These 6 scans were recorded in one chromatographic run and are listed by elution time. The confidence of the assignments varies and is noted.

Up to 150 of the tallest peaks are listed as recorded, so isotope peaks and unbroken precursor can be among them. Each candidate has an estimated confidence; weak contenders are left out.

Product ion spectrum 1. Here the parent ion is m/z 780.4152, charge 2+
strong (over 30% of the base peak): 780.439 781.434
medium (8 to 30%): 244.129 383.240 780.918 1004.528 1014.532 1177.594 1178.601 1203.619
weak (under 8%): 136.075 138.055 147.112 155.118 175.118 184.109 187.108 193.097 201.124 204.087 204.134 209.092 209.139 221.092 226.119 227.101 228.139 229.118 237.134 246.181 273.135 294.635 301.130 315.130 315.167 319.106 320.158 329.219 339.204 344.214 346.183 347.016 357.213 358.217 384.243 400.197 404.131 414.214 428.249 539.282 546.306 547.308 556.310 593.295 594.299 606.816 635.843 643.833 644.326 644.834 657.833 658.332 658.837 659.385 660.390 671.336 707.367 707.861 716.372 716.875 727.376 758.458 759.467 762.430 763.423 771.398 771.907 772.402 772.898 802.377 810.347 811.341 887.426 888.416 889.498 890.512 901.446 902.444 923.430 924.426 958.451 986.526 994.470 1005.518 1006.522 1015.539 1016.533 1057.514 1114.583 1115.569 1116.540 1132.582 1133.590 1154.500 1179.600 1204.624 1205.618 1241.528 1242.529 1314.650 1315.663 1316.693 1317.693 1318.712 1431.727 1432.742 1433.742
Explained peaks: 1177.594 (b10), 383.240 (y3), 1203.619 (y10), 1178.601 (b10 13C), 1014.532 (b9), 1004.528 (y8), 244.129 (b2), 1204.624 (y10 13C), 657.833 (b11^2), 357.213 (b3), 546.306 (y4), 1132.582 (y9), 658.332 (b11^2 13C), 136.075 (imm. Y), 659.385 (y5), 237.134 (int. HV), 246.181 (y2), 901.446 (b8), 226.119 (b2-18), 1316.693 (y11), 428.249 (b4), 1431.727 (y12), 1133.590 (y9 13C), 1015.539 (b9 13C), 889.498 (y7), 1179.600 (b10 13C2), 1432.742 (y12 13C), 1115.569 (y9-17), 707.367 (b12^2), 209.139 (int. HV-28), 147.112 (y1), 1317.693 (y11 13C), 772.402 (p-17^2 13C), 671.336 (b6), 1314.650 (b11), 902.444 (b8 13C), 771.907 (p-17^2), 758.458 (y6), 1205.618 (y10 13C2), 414.214 (int. LYH), 1433.742 (y12 13C2), 660.390 (y5 13C), 400.197 (int. YHV), 301.130 (int. YH), 1315.663 (b11 13C), 547.308 (y4 13C), 339.204 (b3-18), 802.377 (b7), 658.837 (b11^2 13C2), 384.243 (y3 13C), 772.898 (p-17^2 13C2), 201.124 (int. DI-28), 986.526 (y8-18), 556.310 (b5), 716.875 (y12^2 13C), 716.372 (y12^2), 329.219 (a3), 539.282 (b5-17), 229.118 (int. DI), 1114.583 (y9-18), 227.101 (b2-17), 273.135 (int. YH-28), 759.467 (y6 13C), 358.217 (b3 13C), 315.130 (int. AQD)
First choice: KDIAQDMVLYHVK 0.99
Calculated mass: 1558.8177 Da
Precursor mass error: -1.2 ppm
Residues whose order the peaks leave open: none
Probable second peptide in the scan: GYVSC(+57.02)ALGC(+57.02)PYEGK (2+, m/z 780.84): 204.134 (y2), 221.092 (b2), 320.158 (b3), 593.295 (y5), 810.347 (y7), 923.430 (y8), 994.470 (y9), 1154.500 (y10), 1241.528 (y11)

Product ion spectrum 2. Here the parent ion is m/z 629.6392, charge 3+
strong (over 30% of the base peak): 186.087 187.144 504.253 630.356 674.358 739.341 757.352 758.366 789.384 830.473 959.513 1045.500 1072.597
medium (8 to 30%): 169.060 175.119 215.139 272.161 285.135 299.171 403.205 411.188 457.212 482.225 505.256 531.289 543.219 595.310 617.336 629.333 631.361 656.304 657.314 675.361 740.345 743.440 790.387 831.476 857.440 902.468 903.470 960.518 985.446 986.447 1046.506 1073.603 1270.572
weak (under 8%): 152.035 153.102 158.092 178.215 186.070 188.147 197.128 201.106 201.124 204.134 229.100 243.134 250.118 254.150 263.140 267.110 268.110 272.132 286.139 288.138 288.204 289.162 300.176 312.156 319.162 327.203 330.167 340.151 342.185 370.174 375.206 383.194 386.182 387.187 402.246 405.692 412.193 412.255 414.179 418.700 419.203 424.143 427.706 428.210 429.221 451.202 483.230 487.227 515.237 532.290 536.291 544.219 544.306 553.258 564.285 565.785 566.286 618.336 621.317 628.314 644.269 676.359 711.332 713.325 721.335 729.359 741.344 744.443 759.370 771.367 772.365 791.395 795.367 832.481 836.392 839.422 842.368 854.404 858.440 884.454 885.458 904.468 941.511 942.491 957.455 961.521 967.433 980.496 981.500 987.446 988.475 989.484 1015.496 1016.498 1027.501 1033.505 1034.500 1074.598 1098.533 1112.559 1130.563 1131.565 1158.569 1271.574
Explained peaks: 504.253 (y4), 789.384 (y7), 674.358 (y6), 757.352 (b6), 739.341 (b6-18), 902.468 (y8), 790.387 (y7 13C), 985.446 (b8), 272.161 (int. GIT), 403.205 (y3), 656.304 (b5), 675.361 (y6 13C), 543.219 (b4), 740.345 (b6-18 13C), 505.256 (y4 13C), 986.447 (b8 13C), 285.135 (b2), 457.212 (int. PMLD), 903.470 (y8 13C), 175.119 (y1), 617.336 (y5), 1270.572 (b11), 414.179 (b3), 427.706 (b7^2), 428.210 (b7^2 13C), 286.139 (int. LDG), 1033.505 (y9), 884.454 (y8-18), 791.395 (y7 13C2), 370.174 (b6-18^2), 1271.574 (b11 13C), 987.446 (b8 13C2), 628.314 (a5), 419.203 (b7-18^2 13C), 418.700 (b7-18^2), 254.150 (int. GIT-18), 771.367 (y7-18), 772.365 (y7-18 13C), 676.359 (y6 13C2), 885.458 (y8-18 13C), 1130.563 (y10), 904.468 (y8 13C2), 618.336 (y5 13C), 854.404 (b7), 487.227 (y4-17), 386.182 (a3), 1131.565 (y10 13C), 729.359 (a6), 158.092 (y1-17), 565.785 (y10^2), 836.392 (b7-18), 566.286 (y10^2 13C), 544.219 (b4 13C), 1112.559 (y10-18), 1034.500 (y9 13C), 967.433 (b8-18), 957.455 (a8), 741.344 (b6-18 13C2), 1016.498 (y9-18 13C), 1098.533 (b9), 342.185 (int. PML), 387.187 (int. DGIT), 1015.496 (y9-18), 272.132 (y2-17), 289.162 (y2)
First choice: FHEEITPMLDGITNNR 0.99
Calculated mass: 1885.8992 Da
Precursor mass error: -1.8 ppm
Residues whose order the peaks leave open: F1-H2
Probable second peptide in the scan: GQLESIVENIR (2+, m/z 629.34): 186.087 (b2), 288.204 (y2), 299.171 (b3), 402.246 (y3), 531.289 (y4), 630.356 (y5), 743.440 (y6), 830.473 (y7), 959.513 (y8), 1072.597 (y9)

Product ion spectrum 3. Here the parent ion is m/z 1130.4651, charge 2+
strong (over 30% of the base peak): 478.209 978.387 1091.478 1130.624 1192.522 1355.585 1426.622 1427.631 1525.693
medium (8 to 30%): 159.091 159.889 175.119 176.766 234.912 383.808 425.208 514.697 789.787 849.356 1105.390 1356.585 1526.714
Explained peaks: 1426.622 (y12), 1355.585 (y11), 1427.631 (y12 13C), 478.209 (y4), 1192.522 (y10), 1525.693 (y13), 1091.478 (y9), 978.387 (y8), 1356.585 (y11 13C), 849.356 (y7), 175.119 (y1), 159.091 (imm. W)
First choice: DSEGC(+57.02)WVAYTLEQQDGMDR 0.99
Calculated mass: 2258.9208 Da
Precursor mass error: -2.3 ppm
Residues whose order the peaks leave open: D1-W6, Q13-D15, G16-D18

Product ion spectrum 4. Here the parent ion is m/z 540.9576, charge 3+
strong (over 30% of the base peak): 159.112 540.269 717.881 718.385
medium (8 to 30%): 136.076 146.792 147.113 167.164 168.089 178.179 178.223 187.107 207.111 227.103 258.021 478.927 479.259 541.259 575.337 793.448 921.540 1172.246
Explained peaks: 159.112 (a2), 717.881 (y12^2), 718.385 (y12^2 13C), 479.259 (y12^3 13C), 793.448 (y7), 575.337 (y5), 227.103 (int. PE), 921.540 (y8), 187.107 (b2), 478.927 (y12^3), 147.113 (y1)
First choice: SVPETWKAFLESVK 0.90
Calculated mass: 1619.8559 Da
Precursor mass error: -3.0 ppm
Residues whose order the peaks leave open: S1-V2, P3-W6, A8-F9, L10-V13

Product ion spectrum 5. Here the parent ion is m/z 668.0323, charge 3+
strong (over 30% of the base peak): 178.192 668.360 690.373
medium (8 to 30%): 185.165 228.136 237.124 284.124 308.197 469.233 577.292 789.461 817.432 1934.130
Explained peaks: 690.373 (y6), 577.292 (y5), 817.432 (b7), 789.461 (y7), 284.124 (int. PAD)
First choice: IAKDEIFPADLVLLSSDR 0.60 / anything else 0.40

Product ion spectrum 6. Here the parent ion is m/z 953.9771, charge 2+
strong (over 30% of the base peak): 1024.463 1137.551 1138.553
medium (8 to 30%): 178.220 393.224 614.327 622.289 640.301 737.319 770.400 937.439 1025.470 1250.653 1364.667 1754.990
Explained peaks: 1024.463 (y9), 1137.551 (y10), 1138.553 (y10 13C), 1250.653 (y11), 937.439 (y8), 1025.470 (y9 13C), 622.289 (y5), 393.224 (y3), 737.319 (y6), 640.301 (b6-17), 1364.667 (y12), 770.400 (b7)
First choice: IDLSNNLISSIDNDAFR 0.99
Calculated mass: 1905.9432 Da
Precursor mass error: -1.9 ppm
Residues whose order the peaks leave open: I1-N5, S10-I11, N13-D14, A15-R17

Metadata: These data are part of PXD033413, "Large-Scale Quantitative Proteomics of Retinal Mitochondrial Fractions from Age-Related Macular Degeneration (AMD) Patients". The biological source of the sample is Homo sapiens. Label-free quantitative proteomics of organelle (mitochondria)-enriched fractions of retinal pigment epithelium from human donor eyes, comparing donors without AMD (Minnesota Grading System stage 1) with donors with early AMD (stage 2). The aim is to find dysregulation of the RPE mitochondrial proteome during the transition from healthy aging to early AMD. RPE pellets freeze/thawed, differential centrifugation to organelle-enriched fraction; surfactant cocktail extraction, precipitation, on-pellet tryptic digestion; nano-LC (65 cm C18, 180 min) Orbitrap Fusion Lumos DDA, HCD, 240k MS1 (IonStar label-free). Experimental condition: material: retinal pigment epithelium, organelle-enriched fraction; clinical group: early AMD (Minnesota Grading System stage 2). Proteins were subjected to digestion with trypsin. MS/MS acquired on Orbitrap Fusion Lumos.